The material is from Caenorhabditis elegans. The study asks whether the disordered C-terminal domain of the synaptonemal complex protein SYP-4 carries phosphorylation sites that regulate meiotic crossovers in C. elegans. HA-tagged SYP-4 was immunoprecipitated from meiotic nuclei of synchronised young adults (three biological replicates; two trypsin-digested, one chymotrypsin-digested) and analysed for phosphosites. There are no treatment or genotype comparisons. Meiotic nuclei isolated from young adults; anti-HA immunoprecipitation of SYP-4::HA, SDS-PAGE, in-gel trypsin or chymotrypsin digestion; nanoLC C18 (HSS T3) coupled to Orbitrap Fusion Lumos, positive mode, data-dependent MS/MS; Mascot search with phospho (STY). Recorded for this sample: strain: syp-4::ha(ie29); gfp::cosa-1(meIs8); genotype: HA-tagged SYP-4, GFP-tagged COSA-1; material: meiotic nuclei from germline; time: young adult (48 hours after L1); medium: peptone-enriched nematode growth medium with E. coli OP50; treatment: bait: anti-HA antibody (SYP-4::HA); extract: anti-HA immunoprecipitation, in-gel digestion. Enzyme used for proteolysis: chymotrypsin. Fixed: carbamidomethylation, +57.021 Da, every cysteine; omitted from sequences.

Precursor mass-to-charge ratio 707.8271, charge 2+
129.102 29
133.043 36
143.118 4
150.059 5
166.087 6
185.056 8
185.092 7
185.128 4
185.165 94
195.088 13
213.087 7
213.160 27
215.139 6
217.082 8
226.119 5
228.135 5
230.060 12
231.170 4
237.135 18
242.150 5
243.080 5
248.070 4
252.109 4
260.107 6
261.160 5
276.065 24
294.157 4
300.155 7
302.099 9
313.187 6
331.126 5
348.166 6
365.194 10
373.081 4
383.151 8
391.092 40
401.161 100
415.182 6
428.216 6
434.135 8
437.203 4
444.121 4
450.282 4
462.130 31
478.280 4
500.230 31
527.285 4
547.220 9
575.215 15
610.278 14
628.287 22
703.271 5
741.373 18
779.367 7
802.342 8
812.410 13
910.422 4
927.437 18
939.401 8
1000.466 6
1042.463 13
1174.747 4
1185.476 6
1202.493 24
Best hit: LVCDDAIQVHGGM
Confidence: 99%
Close rivals: n/a
Calculated mass: 1413.6381 Da; Error: +1.1 ppm; Share of listed intensity explained: 74%; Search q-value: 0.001; Source protein: Very long-chain specific acyl-CoA dehydrogenase, mitochondrial (acdh-12, Q19057); Protein positions: 396-408; Peptide ends: one end was not made by the enzyme; Residues whose order the peaks leave open: L1-V2, H10-G12
Fragment annotation:
ion	m/z
C(cam) immonium	133.043
y1+	150.059
AI internal	185.128
a2+	185.165
HG internal	195.088
b2+	213.160
QV internal	228.135
VH internal	237.135
IQ internal	242.150
CD-CO internal	248.070
HGG internal	252.109
VC internal	260.107
CD internal	276.065
VHG internal	294.157
DAI internal	300.155
DDA internal	302.099
AIQ internal	313.187
QVH internal	365.194
y4-H2O+	383.151
CDD internal	391.092
y4+	401.161
DDAI internal	415.182
DAIQ internal	428.216
CDDA internal	462.130
IQVH internal	478.280
y5+	500.230
y6+	628.287
y7+	741.373
y8+	812.410
y9+	927.437
y10+	1042.463
y11-NH3+	1185.476
y11+	1202.493